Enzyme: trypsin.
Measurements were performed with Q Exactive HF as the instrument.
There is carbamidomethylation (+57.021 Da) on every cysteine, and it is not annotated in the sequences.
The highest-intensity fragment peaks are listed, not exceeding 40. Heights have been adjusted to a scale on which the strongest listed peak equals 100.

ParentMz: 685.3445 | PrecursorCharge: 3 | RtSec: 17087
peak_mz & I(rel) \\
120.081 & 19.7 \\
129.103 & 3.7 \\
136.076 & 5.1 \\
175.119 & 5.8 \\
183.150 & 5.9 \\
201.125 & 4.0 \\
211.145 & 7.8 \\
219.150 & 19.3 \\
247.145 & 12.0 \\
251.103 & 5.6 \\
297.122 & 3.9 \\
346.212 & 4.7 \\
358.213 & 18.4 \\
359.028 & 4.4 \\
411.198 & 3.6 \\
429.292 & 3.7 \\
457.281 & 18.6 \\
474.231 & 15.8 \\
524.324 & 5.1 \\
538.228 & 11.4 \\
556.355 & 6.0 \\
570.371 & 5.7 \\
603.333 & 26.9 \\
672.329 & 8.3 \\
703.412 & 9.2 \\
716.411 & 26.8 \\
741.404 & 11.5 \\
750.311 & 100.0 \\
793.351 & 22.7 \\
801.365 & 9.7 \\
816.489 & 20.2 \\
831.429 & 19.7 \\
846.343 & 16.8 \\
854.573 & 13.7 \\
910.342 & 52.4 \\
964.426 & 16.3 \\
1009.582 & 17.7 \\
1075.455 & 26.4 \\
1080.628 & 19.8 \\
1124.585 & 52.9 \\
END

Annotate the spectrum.
175.119 y1 +R
538.228 y4 +SM(ox)E
750.311 y6 +PD
910.342 y7 +C
247.145 b2 +FV
457.281 b4 +LP
570.371 b5 +I
474.231 y4-CH4SO
846.343 y7-CH4SO
1075.455 y9-CH4SO
219.150 a2
183.150 LP-CO internal
201.125 VT internal
211.145 LP internal
346.212 FVV internal
358.213 PIF internal
120.081 immonium F

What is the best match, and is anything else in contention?
FVLPIFVVTQCPDSM(ox)ER 0.99

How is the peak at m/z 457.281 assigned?
It is b4 at m/z 457.281: the first 4 residues (FVLP), charge 1+.

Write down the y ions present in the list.
y1, y4, y6 and y7.